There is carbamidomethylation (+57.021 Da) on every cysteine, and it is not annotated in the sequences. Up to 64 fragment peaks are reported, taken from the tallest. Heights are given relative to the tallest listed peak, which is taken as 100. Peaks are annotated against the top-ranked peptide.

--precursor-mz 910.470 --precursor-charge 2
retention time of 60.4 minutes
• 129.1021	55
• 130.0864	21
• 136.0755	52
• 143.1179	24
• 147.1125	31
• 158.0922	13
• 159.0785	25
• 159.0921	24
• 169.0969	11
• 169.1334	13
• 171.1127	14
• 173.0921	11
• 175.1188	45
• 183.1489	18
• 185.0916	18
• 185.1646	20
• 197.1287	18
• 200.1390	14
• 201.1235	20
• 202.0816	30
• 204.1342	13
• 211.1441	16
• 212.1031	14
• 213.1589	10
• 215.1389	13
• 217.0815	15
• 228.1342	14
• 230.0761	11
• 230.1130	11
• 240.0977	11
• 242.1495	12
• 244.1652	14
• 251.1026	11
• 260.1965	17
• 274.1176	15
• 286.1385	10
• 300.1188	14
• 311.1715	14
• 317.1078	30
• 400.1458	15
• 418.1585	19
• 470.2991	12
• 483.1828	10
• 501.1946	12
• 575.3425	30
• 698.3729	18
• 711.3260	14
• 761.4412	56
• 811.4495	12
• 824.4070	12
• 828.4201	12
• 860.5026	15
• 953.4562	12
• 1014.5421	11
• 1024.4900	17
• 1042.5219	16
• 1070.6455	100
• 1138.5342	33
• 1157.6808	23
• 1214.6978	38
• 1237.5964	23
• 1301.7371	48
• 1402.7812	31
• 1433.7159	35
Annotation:
- 147.11: y1
- 260.20: y2
- 575.34: y5
- 761.44: y7
- 860.50: y8
- 1070.65: y10
- 1157.68: y11
- 1214.70: y12
- 1301.74: y13
- 1402.78: y14
- 202.08: b2
- 317.11: b3
- 418.16: b4
- 129.10: y1-18
- 130.09: y1-17
- 470.30: y4-18
- 400.15: b4-18
- 501.19: b5-18
Sequence: SNDTTSGSPLVSVSDIIK
Posterior probability: 99%
Alternative assignments: none in contention
Mods: none; Elemental formula: C76H130N20O31; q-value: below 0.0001; Protein's organism: Phaeodactylum tricornutum; Observed mass: 1818.925 Da; Order not fixed by the main ion series: S1-N2, P9-L10, S12-V13, S14-I16

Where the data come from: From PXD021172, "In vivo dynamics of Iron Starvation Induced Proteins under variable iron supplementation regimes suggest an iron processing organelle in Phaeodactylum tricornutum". Sample origin: Phaeodactylum tricornutum. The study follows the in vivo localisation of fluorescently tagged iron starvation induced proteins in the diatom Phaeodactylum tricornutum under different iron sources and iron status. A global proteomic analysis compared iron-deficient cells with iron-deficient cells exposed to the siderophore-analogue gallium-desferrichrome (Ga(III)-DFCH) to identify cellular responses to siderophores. Sample details: material: cells. The protein sample was treated with trypsin for digestion. Instrument used: Q Exactive Plus.